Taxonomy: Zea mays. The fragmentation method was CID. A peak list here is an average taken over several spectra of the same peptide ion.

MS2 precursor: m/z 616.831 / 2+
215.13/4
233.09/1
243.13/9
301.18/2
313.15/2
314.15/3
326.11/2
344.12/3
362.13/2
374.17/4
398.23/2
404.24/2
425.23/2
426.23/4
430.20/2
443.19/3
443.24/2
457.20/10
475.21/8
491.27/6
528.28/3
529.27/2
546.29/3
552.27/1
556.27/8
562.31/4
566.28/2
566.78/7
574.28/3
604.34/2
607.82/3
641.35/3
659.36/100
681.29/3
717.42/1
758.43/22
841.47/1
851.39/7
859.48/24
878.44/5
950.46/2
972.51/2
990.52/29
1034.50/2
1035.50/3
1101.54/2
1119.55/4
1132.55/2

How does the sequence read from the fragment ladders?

The neutral mass calculated from the precursor m/z 616.831 and charge 2+ is 1231.647 Da.

Reading the y ions from the C-terminus, with water plus a proton (19.018) as the start:
y(n) 404.24: +385.22 = an open gap
y(n) 491.27: +87.03 = S
y(n) 562.31: +71.04 = A
y(n) 659.36: +97.05 = P
y(n) 758.43: +99.07 = V
y(n) 859.48: +101.05 = T
y(n) 990.52: +131.04 = M
y(n) 1119.55: +129.03 = E
End of the y ladder to MH+: 113.10 = L/I

Here is the b series, read from the N-terminus and starting from a proton (1.007):
b2 243.13: +242.12 = possibly E + L/I, or K + N
b3 374.17: +131.04 = M
b4 475.21: +101.04 = T
b5 574.28: +99.07 = V

Reading, N- to C-terminus: LEMTVPAS[385.22] (unresolved stretches are given as masses). Leu and Ile weigh the same, so both are written L.

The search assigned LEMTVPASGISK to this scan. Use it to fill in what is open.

GISK accounts for the 385.22 gap (calc. 385.233).
Whole peptide: calculated 1231.648 Da, measured 1231.647.

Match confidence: secure, 99%
Peaks accounted for:
a2 215.13
internal MT 233.09
b2 243.13
internal PASG 313.15
internal EMT-H2O 344.12
internal EMT 362.13
b3 374.17
y4 404.24
internal PASGI 426.23
b4-H2O 457.20
b4 475.21
y5 491.27
a5 546.29
b5-H2O 556.27
y6 562.31
b5 574.28
prec-H2O++ 607.82
y7-H2O 641.35
y7 659.36
y8 758.43
y9-H2O 841.47
y9 859.48
y10-H2O 972.51
y10 990.52
y11-H2O 1101.54
y11 1119.55